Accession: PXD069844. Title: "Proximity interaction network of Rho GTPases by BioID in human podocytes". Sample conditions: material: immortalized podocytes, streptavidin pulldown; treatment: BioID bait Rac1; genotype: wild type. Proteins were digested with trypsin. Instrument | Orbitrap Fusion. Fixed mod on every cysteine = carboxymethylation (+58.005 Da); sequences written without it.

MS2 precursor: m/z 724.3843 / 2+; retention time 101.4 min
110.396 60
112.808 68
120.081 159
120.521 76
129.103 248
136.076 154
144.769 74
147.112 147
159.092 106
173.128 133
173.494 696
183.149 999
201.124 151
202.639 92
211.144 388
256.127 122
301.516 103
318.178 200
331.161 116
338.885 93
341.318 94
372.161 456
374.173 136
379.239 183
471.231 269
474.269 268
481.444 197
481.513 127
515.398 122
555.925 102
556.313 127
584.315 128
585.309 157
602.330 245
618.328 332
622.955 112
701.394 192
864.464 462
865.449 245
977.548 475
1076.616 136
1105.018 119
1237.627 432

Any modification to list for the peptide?
The answer is no.

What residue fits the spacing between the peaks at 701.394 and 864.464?
Spacing 163.070 -> tyrosine (Y), residue mass 163.063.

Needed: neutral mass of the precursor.
By the relation M = (m/z − 1.00728) × 2, M is 1446.754 Da.

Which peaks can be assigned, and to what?
m/z 147.112: y1 +K
m/z 318.178: y3 +GN
m/z 474.269: y5 +GV
m/z 602.330: y6 +Q
m/z 701.394: y7 +V
m/z 864.464: y8 +Y
m/z 977.548: y9 +L
m/z 1076.616: y10 +V
m/z 1237.627: y11 +C
m/z 211.144: b2 +PI
m/z 372.161: b3 +C
m/z 471.231: b4 +V
m/z 584.315: b5 +L
m/z 129.103: y1-H2O
m/z 585.309: y6-NH3
m/z 183.149: a2
m/z 136.076: imm Y

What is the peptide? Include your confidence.
PICVLYVQGVGNK
ID confidence: very high, 99%
Also possible: none found

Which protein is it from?
Copine-8 (CPNE8, Q86YQ8), residues 46 to 58.